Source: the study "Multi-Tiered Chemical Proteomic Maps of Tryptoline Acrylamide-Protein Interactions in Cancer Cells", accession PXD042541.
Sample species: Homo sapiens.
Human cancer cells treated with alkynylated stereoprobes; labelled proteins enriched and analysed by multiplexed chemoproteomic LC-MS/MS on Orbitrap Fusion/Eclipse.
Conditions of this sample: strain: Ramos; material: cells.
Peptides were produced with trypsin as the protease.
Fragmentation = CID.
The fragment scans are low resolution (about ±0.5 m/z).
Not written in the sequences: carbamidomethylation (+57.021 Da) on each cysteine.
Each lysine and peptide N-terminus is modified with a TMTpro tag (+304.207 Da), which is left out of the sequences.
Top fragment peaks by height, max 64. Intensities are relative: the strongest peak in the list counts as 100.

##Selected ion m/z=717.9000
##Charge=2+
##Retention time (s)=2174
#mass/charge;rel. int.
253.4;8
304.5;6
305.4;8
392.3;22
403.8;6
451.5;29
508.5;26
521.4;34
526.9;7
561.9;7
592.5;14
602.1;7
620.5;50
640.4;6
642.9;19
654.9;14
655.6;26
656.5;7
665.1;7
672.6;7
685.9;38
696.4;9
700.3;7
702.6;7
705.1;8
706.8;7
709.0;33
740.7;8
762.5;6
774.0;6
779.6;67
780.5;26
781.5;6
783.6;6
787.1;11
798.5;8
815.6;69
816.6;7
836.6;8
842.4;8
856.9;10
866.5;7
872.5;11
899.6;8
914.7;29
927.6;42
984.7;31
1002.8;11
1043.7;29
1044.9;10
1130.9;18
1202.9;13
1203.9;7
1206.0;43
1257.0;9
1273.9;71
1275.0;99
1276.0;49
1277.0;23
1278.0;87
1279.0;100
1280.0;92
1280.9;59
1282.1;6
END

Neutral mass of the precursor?
First m/z − 1.00728, then × 2: 1433.785 Da.

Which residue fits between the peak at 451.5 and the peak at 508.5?
The difference is 57.0, which corresponds to glycine (G), residue mass 57.0.

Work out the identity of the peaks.
b1 at 392.3, y1 at 451.5, y2 at 508.5, b2 at 521.4, a3 at 592.5, b3 at 620.5, y3 at 655.6, y3 isotope at 656.5, p-H2O²⁺ at 709.0, b4-H2O at 762.5, y4-NH3 at 798.5, y4 at 815.6, y4 isotope at 816.6, a5 at 899.6, y5 at 914.7, b5 at 927.6, b6 at 984.7, y6 at 1043.7, y6 isotope at 1044.9

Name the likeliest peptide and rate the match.
1) SEVCFGK, probability 0.99

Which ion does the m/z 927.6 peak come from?
What appears at m/z 927.6 is b5, namely the first 5 residues (SEVCF), charge 1+.

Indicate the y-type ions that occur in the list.
y1, y2, y3, y4, y5 and y6.

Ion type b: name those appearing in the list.
b1, b2, b3, b5 and b6.

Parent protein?
Guanine nucleotide-binding protein-like 3 (GNL3, Q9BVP2), residues 231 to 237.